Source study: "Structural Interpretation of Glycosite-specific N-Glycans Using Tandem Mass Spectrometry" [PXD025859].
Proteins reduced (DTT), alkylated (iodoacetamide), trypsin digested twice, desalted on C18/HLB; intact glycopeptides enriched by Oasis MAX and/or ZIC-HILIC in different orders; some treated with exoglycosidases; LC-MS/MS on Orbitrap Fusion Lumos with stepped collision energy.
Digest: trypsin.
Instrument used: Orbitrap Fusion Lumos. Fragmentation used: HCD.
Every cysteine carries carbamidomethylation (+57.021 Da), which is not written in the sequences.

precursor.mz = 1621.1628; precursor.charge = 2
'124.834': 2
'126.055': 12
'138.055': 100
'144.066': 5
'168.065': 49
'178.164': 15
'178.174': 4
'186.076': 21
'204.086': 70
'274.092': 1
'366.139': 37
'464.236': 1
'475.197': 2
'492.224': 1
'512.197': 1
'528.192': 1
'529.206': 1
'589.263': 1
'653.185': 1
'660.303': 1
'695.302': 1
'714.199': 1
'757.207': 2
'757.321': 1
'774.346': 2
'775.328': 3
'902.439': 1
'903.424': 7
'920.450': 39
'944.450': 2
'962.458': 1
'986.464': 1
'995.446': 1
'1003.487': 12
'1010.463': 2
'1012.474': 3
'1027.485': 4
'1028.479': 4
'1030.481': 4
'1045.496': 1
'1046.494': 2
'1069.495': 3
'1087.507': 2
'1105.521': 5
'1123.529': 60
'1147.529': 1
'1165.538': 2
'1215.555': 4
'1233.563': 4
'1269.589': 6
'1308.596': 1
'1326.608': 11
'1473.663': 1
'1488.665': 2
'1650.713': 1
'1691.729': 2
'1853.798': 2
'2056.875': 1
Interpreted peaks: {"y4": 492.224, "b5": 589.263, "b6 +A": 660.303, "b7 +N": 774.346, "y4-NH3": 475.197, "b7-NH3": 757.321, "ox HexNAc fragment": 138.055, "ox HexNAc fragment": 144.066, "ox HexNAc-2H2O": 168.065, "ox HexNAc-H2O": 186.076, "ox HexNAc": 204.086, "ox HexHexNAc": 366.139, "ox HexHexNAcFuc": 512.197, "ox Hex2HexNAc": 528.192, "Y0": 920.450, "Y1": 1123.529, "Y1+Fuc": 1269.589, "Y2": 1326.608, "Y3": 1488.665, "Y4": 1650.713}
Top hit: LSVECANK, glycosylated (about 2321 Da of glycan, composition uncertain) (confidence 90%)